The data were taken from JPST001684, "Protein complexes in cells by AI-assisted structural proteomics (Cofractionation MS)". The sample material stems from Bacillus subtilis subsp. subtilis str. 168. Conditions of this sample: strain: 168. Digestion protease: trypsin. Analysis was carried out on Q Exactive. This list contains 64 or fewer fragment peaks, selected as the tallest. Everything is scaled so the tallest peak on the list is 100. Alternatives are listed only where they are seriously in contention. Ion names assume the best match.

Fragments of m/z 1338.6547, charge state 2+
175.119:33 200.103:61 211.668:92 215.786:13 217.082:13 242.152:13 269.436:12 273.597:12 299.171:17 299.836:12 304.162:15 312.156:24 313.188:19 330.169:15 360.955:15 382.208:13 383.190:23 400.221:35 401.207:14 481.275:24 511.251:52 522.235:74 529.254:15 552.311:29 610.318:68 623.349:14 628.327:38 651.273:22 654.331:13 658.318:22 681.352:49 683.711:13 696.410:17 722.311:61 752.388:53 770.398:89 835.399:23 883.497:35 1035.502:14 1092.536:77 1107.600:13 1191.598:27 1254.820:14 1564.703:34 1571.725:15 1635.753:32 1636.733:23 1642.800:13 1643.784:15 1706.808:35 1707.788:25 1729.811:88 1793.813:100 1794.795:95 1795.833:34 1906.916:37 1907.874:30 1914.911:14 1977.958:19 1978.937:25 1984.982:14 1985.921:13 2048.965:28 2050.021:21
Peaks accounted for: y1 (175.12), int AQ (200.10), b2 (217.08), int VAA (242.15), int AQV (299.17), y2 (304.16), b3-H2O (312.16), int IAQ (313.19), b3 (330.17), b4-H2O (383.19), int SIAQ (400.22), b4 (401.21), b5-H2O (511.25), y4 (522.24), b5 (529.25), b6-H2O (610.32), b6 (628.33), y5 (651.27), y6-CH4SO (658.32), b7-H2O (681.35), y6 (722.31), b8-H2O (752.39), b8 (770.40), y7 (835.40), b9 (883.50), y9 (1035.50), y10 (1092.54), y11 (1191.60), y14 (1564.70), y15 (1635.75), y16-CH4SO (1642.80), y16 (1706.81), y17 (1793.81), y18 (1906.92), y19 (1977.96), y20-CH4SO (1984.98), y20 (2048.97)
Sequence: ESIAQVAAISAADEEVGSLIAEAM[Oxidation]ER - 99%
PTMs: oxidation on M24
Elemental formula: C111H186N30O44S
Monoisotopic mass: 2675.2960 Da
Precursor mass error: -0.4 ppm
Cleavages seen: 20 of 25
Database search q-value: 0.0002
Measured neutral mass: 2675.295 Da